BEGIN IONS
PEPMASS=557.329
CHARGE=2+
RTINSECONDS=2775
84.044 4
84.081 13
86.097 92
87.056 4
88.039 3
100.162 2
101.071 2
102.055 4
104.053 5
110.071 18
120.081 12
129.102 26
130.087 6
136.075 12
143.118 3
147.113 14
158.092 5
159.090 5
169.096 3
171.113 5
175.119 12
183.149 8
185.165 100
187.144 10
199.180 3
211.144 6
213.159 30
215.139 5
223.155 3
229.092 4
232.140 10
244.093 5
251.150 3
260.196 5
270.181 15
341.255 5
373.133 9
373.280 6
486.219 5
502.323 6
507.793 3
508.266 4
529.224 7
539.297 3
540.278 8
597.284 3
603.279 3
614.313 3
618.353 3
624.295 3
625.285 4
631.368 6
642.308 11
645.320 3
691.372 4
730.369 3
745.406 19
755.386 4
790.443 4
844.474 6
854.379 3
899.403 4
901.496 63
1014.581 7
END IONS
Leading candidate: VLGVNEEIIK [0.99]
Molecular formula: C50H88N12O16 | Share of listed intensity explained: 68% | Bond coverage: 9 of 9 | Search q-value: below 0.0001 | Residues whose order the peaks leave open: none
Annotated peaks: 185.165 [a2] | 86.097 [imm(L/I)] | 901.496 [y8] | 213.159 [b2] | 129.102 [y1-H2O] | 745.406 [y6] | 270.181 [b3] | 147.113 [y1] | 84.081 [imm(K-NH3)] | 373.133 [internal NEE] | 1014.581 [y9] | 844.474 [y7] | 631.368 [y5] | 502.323 [y4] | 373.280 [y3] | 130.087 [y1-NH3] | 260.196 [y2] | 486.219 [internal NEEI] | 244.093 [internal NE] | 171.113 [internal LG] | 102.055 [imm(E)] | 87.056 [imm(N)] | 84.044 [imm(E-H2O)] | 507.793 [y9++] | 143.118 [internal LG-CO]

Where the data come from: The sample analysed here came from Maribacter sp. MAR_2009_72. Sample conditions: strain: MAR_2009_72 (DSM 29384); material: cells; medium: HaHa_100V with 0.3 g/L casamino acids; treatment: galactose; dose: 2 g/L; time: harvest at OD600 0.25. Protease: trypsin. Acquisition: HCD on Q Exactive HF.